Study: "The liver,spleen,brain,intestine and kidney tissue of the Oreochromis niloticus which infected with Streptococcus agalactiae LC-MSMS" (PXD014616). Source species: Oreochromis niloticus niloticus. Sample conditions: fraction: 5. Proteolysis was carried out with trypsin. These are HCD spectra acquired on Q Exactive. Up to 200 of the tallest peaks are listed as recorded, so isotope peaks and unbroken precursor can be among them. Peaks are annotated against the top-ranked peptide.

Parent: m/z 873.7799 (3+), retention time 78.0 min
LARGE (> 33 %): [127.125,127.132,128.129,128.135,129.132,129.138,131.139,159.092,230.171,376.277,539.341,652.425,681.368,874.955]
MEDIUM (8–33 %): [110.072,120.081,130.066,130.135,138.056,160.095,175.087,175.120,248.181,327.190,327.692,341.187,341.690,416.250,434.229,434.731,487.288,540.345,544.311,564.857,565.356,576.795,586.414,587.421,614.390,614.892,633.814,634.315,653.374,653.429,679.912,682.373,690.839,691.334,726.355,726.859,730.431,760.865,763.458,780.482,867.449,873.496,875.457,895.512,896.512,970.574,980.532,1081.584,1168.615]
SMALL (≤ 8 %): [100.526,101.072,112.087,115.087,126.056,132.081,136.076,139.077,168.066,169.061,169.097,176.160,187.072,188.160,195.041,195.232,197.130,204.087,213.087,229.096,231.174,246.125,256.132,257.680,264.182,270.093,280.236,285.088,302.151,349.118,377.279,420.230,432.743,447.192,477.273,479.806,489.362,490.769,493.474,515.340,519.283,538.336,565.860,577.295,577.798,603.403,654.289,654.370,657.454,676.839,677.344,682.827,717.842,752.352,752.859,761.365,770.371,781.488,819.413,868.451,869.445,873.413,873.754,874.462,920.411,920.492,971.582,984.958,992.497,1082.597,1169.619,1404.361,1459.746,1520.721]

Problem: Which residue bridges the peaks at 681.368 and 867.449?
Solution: The gap is 186.081, which matches tryptophan (W), residue mass 186.079.

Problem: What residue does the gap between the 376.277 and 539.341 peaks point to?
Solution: The gap equals 163.064 and corresponds to tyrosine (Y), which has a residue mass of 163.063.

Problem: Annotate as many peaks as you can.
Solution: 101.072 = Imm-Q, 110.072 = Imm-H, 127.125 = reporter, 127.132 = reporter, 128.129 = reporter, 128.135 = reporter, 129.132 = reporter, 129.138 = reporter, 130.135 = reporter, 131.139 = reporter, 136.076 = Imm-Y, 159.092 = Imm-W, 160.095 = Imm-W 13C, 229.096 = internal-NN, 230.171 = cleaved tag, 231.174 = cleaved tag 13C, 341.187 = b4^2+, 341.690 = b4^2+ 13C, 376.277 = y1, 377.279 = y1 13C, 416.250 = b1, 434.229 = b5^2+, 434.731 = b5^2+ 13C, 487.288 = b2, 490.769 = b6^2+, 519.283 = b7^2+, 539.341 = y2, 540.345 = y2 13C, 544.311 = b3, 576.795 = b8^2+, 577.295 = b8^2+ 13C, 577.798 = b8^2+ 13C2, 633.814 = b9^2+, 634.315 = b9^2+ 13C, 652.425 = y3, 653.374 = a4, 653.429 = y3 13C, 681.368 = b4, 682.373 = b4 13C, 690.839 = b10^2+, 691.334 = b10^2+ 13C, 717.842 = b11-NH3^2+, 726.355 = b11^2+, 726.859 = b11^2+ 13C, 760.865 = b12-H2O^2+, 761.365 = b12-H2O^2+ 13C, 763.458 = y4-NH3, 780.482 = y4, 781.488 = y4 13C, 867.449 = b5, 868.451 = b5 13C, 895.512 = y5, 896.512 = y5 13C, 980.532 = b6, 1081.584 = y6, 1082.597 = y6 13C, 1168.615 = y7, 1169.619 = y7 13C, 1520.721 = b12-H2O

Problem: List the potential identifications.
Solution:
1) (+229.16)-WAGHWLGDNNASWDQLYK(+229.16)	0.99